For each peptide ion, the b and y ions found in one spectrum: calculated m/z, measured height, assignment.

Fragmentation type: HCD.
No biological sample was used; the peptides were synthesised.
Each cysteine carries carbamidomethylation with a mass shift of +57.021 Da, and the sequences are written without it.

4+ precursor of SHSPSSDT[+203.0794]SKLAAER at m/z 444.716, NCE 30
175.119 [16] "y1"
225.098 [100] "b2"
304.162 [2] "y2"
312.130 [28] "b3"
344.211 [11] "y6^2"
375.199 [13] "y3"
387.727 [2] "y7^2"
446.236 [39] "y4"
539.791 [6] "y8^2"
559.320 [50] "y5"
687.415 [11] "y6"
698.274 [8] "b7"
774.447 [15] "y7"
1078.574 [3] "y8"

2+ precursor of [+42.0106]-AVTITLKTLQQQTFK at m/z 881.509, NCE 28
147.113 [14] "y1"
213.123 [27] "b2"
294.181 [32] "y2"
314.171 [73] "b3"
395.229 [30] "y3"
427.255 [36] "b4"
523.287 [20] "y4"
528.303 [57] "b5"
561.319 [10] "y9^2"
617.861 [12] "y10^2"
620.369 [4] "b11^2"
641.387 [7] "b6"
651.346 [28] "y5"
668.385 [41] "y11^2"
684.398 [3] "b12^2"
724.927 [21] "y12^2"
734.922 [11] "b13^2"
775.451 [50] "y13^2"
779.405 [36] "y6"
824.985 [19] "y14^2"
870.529 [24] "b8"
892.489 [37] "y7"
983.614 [11] "b9"
993.536 [100] "y8"
1111.672 [12] "b10"
1121.631 [75] "y9"
1234.715 [34] "y10"
1239.731 [5] "b11"
1335.763 [59] "y11"
1367.789 [4] "b12"
1448.847 [12] "y12"
1468.837 [3] "b13"
1549.895 [5] "y13"

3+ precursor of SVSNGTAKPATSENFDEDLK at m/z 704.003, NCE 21
187.108 [35] "b2"
260.197 [5] "y2"
274.140 [7] "b3"
388.183 [2] "b4"
599.267 [2] "y10^2"
615.802 [2] "b13^2"
619.293 [7] "y5"
672.823 [2] "b14^2"
683.312 [9] "y12^2"
747.360 [5] "y13^2"
766.362 [7] "y6"
782.878 [9] "y14^2"
833.402 [9] "y15^2"
861.913 [23] "y16^2"
880.405 [12] "y7"
918.934 [19] "y17^2"
962.450 [100] "y18^2"
1009.447 [5] "y8"
1096.479 [2] "y9"

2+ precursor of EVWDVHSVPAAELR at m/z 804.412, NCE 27
175.119 [12] "y1"
229.118 [10] "b2"
288.203 [23] "y2"
415.198 [3] "b3"
417.246 [2] "y3"
488.283 [2] "y4"
490.270 [26] "y9^2"
530.225 [41] "b4"
539.804 [20] "y10^2"
597.317 [13] "y11^2"
629.293 [21] "b5"
656.373 [90] "y6"
690.357 [60] "y12^2"
739.891 [12] "y13^2"
755.441 [28] "y7"
766.352 [30] "b6"
842.473 [77] "y8"
853.384 [19] "b7"
952.452 [20] "b8"
979.532 [100] "y9"
1078.600 [14] "y10"
1193.627 [12] "y11"
1320.622 [7] "b12"
1379.707 [7] "y12"

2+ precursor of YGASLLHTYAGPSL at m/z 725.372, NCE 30
110.071 [7] "imm(H)"
132.102 [16] "y1"
219.134 [20] "y2"
221.092 [60] "b2"
292.129 [20] "b3"
316.187 [100] "y3"
373.208 [44] "y4"
379.161 [6] "b4"
422.222 [2] "b8^2"
444.245 [12] "y5"
492.245 [6] "b5"
503.753 [2] "b9^2"
539.272 [2] "b10^2"
567.783 [4] "b11^2"
605.329 [4] "b6"
607.309 [6] "y6"
616.309 [4] "b12^2"
659.825 [5] "b13^2"
708.356 [4] "y7"
742.388 [21] "b7"
843.436 [26] "b8"
845.415 [14] "y8"
958.499 [10] "y9"
1006.499 [18] "b9"
1071.583 [6] "y10"
1077.536 [39] "b10"
1134.558 [68] "b11"
1158.615 [10] "y11"
1229.652 [4] "y12"
1286.674 [7] "y13"
1318.643 [4] "b13"

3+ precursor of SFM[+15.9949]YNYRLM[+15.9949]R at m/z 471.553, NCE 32
175.119 [32] "y1"
235.108 [29] "b2"
377.705 [6] "y5^2"
382.143 [6] "b3"
434.727 [15] "y6^2"
516.258 [100] "y7^2"
589.776 [91] "y8^2"
663.310 [9] "y9^2"

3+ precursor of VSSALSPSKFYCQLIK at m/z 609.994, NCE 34
147.113 [49] "y1"
187.108 [58] "b2"
187.144 [3] "y3^2"
260.197 [37] "y2"
274.140 [5] "b3"
345.177 [6] "b4"
373.281 [13] "y3"
458.261 [2] "b5"
501.340 [7] "y4"
550.302 [16] "y8^2"
593.818 [13] "y9^2"
642.346 [100] "b7"
661.370 [23] "y5"
685.860 [84] "y11^2"
742.403 [21] "y12^2"
777.921 [19] "y13^2"
821.437 [54] "y14^2"
824.433 [39] "y6"
841.435 [3] "b15^2"
864.953 [56] "y15^2"
971.502 [57] "y7"
1099.597 [13] "y8"
1186.629 [18] "y9"
1283.682 [61] "y10"
1370.714 [22] "y11"
1483.798 [3] "y12"

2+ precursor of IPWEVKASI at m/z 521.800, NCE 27
132.102 [3] "y1"
211.144 [7] "b2"
219.134 [6] "y2"
397.223 [1] "b3"
416.732 [3] "y7^2"
418.266 [3] "y4"
456.253 [5] "b8^2"
465.258 [100] "y8^2"
517.334 [4] "y5"
526.266 [1] "b4"
646.377 [9] "y6"
824.466 [1] "b7"
832.456 [17] "y7"
929.509 [8] "y8"